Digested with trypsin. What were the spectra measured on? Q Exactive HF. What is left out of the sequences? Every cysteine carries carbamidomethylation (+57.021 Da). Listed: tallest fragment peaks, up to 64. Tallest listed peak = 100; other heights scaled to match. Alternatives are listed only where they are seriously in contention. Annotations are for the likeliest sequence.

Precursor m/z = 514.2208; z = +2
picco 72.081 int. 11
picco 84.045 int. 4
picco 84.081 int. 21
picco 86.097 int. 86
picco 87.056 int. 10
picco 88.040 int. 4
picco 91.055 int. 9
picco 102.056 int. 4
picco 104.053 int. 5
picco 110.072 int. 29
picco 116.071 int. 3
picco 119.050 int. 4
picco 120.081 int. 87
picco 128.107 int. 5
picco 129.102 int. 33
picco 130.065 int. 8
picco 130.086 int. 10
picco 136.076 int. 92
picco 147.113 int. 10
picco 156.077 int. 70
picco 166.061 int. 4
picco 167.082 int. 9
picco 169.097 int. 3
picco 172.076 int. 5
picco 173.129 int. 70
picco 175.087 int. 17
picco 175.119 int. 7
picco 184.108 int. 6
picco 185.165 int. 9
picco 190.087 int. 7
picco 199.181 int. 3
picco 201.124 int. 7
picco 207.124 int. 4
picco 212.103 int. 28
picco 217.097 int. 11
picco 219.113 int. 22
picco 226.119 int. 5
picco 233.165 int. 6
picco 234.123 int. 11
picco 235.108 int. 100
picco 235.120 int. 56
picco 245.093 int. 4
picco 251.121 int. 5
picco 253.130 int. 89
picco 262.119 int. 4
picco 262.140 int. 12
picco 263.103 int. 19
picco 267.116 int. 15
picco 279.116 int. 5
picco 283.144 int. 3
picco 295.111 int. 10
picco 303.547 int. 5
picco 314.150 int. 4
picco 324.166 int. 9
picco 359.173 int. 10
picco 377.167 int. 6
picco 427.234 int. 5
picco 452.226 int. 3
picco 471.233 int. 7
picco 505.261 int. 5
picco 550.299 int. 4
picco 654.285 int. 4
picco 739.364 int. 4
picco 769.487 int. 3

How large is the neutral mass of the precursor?
Multiplying (m/z − 1.00728) by 2 gives a neutral mass of 1026.427 Da.

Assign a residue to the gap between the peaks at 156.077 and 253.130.
Taking the difference yields 97.053, in agreement with proline (P), residue mass 97.053.

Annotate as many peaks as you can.
- 156.077: y1 +H
- 253.130: y2 +P
- 324.166: y3 +A
- 471.233: y4 +F
- 263.103: b2 +DF
- 235.120: y2-18
- 245.093: b2-18
- 88.040: a1
- 235.108: a2
- 169.097: internal AP
- 219.113: internal FA
- 251.121: internal MF-28
- 267.116: internal YM-28
- 279.116: internal MF
- 295.111: internal YM
- 104.053: imm(M)
- 110.072: imm(H)
- 120.081: imm(F)
- 136.076: imm(Y)

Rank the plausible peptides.
DFYMFAPH
P(correct): 95%
Lower-ranked matches: none found

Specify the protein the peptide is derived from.
Ribonucleoside-diphosphate reductase (rir1, Q9Z5C8), residues 315 to 322; it is shared, with other genes numbering 6.